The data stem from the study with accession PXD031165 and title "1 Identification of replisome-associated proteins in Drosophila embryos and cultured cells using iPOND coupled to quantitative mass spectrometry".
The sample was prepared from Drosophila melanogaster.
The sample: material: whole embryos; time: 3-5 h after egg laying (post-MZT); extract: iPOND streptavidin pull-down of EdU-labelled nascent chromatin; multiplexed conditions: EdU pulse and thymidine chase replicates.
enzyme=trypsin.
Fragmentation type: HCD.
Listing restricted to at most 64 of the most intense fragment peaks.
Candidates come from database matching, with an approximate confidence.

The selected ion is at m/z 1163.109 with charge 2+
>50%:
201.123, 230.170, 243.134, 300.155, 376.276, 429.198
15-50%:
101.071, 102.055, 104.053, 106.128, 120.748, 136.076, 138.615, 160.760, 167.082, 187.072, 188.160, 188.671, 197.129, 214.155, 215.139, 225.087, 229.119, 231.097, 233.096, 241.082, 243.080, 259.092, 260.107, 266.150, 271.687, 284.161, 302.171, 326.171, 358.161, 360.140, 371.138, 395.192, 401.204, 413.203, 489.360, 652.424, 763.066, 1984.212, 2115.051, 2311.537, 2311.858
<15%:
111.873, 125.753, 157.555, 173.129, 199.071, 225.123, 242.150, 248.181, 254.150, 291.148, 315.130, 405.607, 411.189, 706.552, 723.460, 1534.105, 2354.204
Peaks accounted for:
m/z 376.276: y1 +K(tmt)
m/z 489.360: y2 +L
m/z 652.424: y3 +Y
m/z 723.460: y4 +A
m/z 187.072: b2 +AD
m/z 300.155: b3 +L
m/z 429.198: b4 +E
m/z 411.189: b4-H2O
m/z 401.204: a4
m/z 284.161: int SLT-H2O
m/z 302.171: int SLT
m/z 358.161: int DLE
m/z 360.140: int TEE
m/z 101.071: immonium Q
m/z 102.055: immonium E
m/z 104.053: immonium M
m/z 136.076: immonium Y
m/z 230.170: tag ion
Candidate: ADLEMQIESLTEELAYLK(tmt)
Conf.: fairly confident
Lower-ranked matches: none found
Calculated mass: 2324.2024 Da | Share of listed intensity explained: 39% | Order taken from the database: A1-D2, M5-L14